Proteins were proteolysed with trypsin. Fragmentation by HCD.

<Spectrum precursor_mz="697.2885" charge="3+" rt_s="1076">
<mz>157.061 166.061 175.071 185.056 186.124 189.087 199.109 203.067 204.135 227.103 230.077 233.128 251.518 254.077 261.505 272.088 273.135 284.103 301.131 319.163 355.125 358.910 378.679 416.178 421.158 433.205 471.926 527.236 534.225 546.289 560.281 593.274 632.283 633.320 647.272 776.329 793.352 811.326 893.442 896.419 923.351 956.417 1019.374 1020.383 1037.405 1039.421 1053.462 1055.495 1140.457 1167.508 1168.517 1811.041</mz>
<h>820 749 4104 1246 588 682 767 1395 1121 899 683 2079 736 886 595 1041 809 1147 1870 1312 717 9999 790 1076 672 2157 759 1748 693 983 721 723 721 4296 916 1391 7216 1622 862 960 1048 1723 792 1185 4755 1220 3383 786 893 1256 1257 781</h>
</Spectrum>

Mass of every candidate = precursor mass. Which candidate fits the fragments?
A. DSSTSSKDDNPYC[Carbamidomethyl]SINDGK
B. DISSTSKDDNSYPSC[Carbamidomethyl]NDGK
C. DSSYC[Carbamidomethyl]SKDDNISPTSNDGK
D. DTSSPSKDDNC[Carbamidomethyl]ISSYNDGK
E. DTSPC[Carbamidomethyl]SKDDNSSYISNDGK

Option: A; peptide: DSSTSSKDDNPYC[Carbamidomethyl]SINDGK. Matched fragment ions of the b and y series: 13 for A, 3 for B, 4 for C, 3 for D and 5 for E.

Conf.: good, 90%
Peak identities: 204.135 y2, 319.163 y3, 433.205 y4, 546.289 y5, 633.320 y6, 793.352 y7, 956.417 y8, 1053.462 y9, 527.236 y9^2, 1167.508 y10, 203.067 b2, 923.351 b9, 1037.405 b10, 186.124 y2-H2O, 416.178 y4-NH3, 776.329 y7-NH3, 185.056 b2-H2O, 272.088 b3-H2O, 1020.383 b10-NH3, 175.071 a2, 189.087 internal-ST, 230.077 internal-DN, 1168.517 y10+i